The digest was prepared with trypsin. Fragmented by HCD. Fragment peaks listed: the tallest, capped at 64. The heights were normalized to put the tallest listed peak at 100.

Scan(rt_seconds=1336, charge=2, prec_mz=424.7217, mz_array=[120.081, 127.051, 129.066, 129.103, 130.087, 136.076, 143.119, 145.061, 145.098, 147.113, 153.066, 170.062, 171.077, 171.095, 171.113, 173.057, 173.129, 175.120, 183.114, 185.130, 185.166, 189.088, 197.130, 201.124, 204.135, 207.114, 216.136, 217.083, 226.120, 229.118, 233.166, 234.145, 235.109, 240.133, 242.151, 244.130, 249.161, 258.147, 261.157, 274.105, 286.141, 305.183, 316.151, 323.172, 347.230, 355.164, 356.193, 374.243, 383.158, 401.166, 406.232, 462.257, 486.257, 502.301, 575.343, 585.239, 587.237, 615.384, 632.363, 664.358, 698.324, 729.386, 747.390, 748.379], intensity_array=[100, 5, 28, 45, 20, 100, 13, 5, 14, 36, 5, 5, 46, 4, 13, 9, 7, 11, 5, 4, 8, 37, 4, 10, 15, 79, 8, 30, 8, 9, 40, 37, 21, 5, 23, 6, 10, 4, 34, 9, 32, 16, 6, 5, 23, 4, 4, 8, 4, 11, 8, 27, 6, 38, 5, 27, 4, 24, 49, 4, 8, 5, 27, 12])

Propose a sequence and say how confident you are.
1) TDGIDLSK	99%

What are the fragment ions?
y6 at 632.363 | y1-H2O at 129.103 | a2 at 189.088 | y2 at 234.145 | y1 at 147.113 | internal-DGI at 286.141 | b2 at 217.083 | y4 at 462.257 | y7 at 747.390 | y3 at 347.230 | y1-NH3 at 130.087 | internal-DGID at 401.166 | b3 at 274.105 | y2-H2O at 216.136 | internal-DLS at 316.151 | y7-H2O at 729.386 | y5 at 575.343

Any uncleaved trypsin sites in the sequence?
Count: 0.

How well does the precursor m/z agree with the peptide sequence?
Compared with the calculated m/z (424.7216), the error amounts to +0.2 ppm.